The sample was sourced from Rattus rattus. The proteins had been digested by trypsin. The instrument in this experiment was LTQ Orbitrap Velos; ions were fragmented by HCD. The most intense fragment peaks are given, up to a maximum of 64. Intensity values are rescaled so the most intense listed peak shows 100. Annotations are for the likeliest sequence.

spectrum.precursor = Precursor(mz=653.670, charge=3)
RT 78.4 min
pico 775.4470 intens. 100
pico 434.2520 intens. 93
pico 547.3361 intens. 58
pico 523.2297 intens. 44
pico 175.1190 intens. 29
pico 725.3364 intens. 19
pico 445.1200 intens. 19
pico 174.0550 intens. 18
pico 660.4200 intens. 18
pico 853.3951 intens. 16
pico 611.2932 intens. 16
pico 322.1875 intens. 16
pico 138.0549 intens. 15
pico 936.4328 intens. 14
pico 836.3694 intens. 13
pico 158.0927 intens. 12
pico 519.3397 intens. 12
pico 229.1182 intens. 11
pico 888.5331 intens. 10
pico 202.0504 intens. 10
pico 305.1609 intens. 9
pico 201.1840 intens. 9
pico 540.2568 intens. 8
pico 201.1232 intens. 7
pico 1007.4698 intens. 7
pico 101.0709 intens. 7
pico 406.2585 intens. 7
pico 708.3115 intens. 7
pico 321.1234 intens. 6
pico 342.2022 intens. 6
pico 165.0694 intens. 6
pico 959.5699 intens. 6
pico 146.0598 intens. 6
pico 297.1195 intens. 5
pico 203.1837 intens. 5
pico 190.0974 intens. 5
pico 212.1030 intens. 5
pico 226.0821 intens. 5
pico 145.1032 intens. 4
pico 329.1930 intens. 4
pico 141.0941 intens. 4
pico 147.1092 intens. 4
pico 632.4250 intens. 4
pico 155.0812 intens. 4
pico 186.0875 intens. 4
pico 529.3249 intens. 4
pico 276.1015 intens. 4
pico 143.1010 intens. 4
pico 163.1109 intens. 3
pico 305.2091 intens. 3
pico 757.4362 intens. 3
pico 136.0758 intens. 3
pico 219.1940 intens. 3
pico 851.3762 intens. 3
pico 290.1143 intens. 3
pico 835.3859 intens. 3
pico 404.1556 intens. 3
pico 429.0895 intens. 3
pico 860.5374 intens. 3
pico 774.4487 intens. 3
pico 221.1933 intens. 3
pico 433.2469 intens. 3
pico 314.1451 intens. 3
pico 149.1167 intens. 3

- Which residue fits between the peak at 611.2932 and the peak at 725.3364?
  With a residue mass of 114.0429, asparagine (N) matches the gap of 114.0432.

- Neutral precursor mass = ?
  A neutral mass of 1957.988 Da follows from (m/z − 1.00728) × 3.

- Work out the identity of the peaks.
  y1 +R	175.1190
y2 +F	322.1875
y3 +W(diox)	540.2568
y4 +A	611.2932
y5 +N	725.3364
y6 +Q	853.3951
b1 +(itraq8)-E	434.2520
b2 +L	547.3361
b3 +L	660.4200
b4 +D	775.4470
b5 +L	888.5331
b6 +A	959.5699
y1-NH3	158.0927
y2-NH3	305.1609
y3-NH3	523.2297
y5-NH3	708.3115
y6-NH3	836.3694
y7-CH4SO	936.4328
y8-CH4SO	1007.4698
b2-H2O	529.3249
b4-H2O	757.4362
a1	406.2585
a2	519.3397
a3	632.4250
a5	860.5374
NA internal	186.0875
LD-CO internal	201.1232
LD internal	229.1182
M(ox)Q internal	276.1015
AW(diox) internal	290.1143
QNA internal	314.1451
LLD internal	342.2022
NAW(diox) internal	404.1556
Imm-Q	101.0709
intact tag	305.2091

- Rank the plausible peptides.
  1. (itraq8)-ELLDLAM(ox)QNAW(diox)FR [90%]

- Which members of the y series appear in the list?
  y1, y2, y3, y4, y5 and y6.

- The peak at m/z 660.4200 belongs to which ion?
  You are looking at b3 at m/z 660.4200, which corresponds to the first 3 residues (ELL), charge 1+.

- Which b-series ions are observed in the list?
  b1, b2, b3, b4, b5 and b6.